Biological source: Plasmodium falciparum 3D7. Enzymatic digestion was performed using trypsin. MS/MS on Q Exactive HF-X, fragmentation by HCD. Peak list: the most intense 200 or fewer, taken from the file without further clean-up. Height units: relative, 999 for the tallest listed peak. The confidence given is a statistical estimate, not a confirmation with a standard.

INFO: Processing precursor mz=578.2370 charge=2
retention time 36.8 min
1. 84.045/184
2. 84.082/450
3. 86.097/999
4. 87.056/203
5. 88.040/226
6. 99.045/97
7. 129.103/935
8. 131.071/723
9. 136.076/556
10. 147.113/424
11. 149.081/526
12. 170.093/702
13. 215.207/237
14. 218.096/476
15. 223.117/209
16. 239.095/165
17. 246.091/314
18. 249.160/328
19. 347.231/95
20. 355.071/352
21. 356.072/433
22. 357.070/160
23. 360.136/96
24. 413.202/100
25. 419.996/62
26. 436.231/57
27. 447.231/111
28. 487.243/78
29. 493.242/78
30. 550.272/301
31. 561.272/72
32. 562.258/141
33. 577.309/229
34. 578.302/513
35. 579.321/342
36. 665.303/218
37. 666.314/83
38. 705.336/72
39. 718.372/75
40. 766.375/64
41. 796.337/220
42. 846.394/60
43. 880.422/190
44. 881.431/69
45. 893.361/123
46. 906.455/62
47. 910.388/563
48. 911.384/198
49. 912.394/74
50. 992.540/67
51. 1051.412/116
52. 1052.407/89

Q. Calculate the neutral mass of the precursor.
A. From (m/z − 1.00728) × 2 we get 1154.459 Da.

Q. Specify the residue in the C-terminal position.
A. R, that is, arginine.

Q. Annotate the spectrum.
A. 436.231 [y3], 550.272 [y4], 665.303 [y5], 796.337 [y6], 910.388 [y7], 246.091 [b2], 360.136 [b3], 893.361 [y7-NH3], 87.056 [a1], 218.096 [a2], 88.040 [immonium D], 911.384 [y7 isotope], 912.394 [y7 2nd isotope]

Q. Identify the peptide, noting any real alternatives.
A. NMNMDNFNR - near certain, 99%

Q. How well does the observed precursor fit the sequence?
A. Using the theoretical m/z of 578.2371, one obtains an error of -0.2 ppm.

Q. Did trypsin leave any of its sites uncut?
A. No, none.